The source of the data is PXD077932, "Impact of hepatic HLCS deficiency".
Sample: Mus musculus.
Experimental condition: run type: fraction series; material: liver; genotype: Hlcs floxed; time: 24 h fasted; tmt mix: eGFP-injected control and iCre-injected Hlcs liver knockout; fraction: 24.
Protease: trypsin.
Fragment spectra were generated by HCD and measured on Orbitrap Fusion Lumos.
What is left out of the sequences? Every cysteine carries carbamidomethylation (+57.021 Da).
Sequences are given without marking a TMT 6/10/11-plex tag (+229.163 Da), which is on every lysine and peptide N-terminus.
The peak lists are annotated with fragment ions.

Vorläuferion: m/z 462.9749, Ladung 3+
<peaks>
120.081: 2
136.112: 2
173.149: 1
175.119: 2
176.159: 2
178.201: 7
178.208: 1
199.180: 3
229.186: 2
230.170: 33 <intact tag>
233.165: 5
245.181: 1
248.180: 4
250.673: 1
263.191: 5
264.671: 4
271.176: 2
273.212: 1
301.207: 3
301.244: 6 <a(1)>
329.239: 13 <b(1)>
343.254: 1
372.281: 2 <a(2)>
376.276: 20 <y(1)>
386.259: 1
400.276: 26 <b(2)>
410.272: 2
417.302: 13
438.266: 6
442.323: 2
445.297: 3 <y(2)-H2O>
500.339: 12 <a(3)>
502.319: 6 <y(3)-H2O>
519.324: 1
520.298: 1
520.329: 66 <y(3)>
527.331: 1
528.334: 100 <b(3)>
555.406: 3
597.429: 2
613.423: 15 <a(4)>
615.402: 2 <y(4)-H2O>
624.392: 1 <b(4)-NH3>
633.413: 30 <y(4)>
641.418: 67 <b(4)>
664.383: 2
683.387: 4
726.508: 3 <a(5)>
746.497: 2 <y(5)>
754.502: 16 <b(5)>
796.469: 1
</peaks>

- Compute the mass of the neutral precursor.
  1385.903 Da, which is the difference m/z − 1.00728 multiplied by 3.

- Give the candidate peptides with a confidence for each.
  VAQLLIGSK (almost certain)

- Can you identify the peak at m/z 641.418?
  mz=641.418; ion=b(4); description=the first 4 residues (VAQL), charge 1+

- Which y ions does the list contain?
  y1, y3, y4 and y5.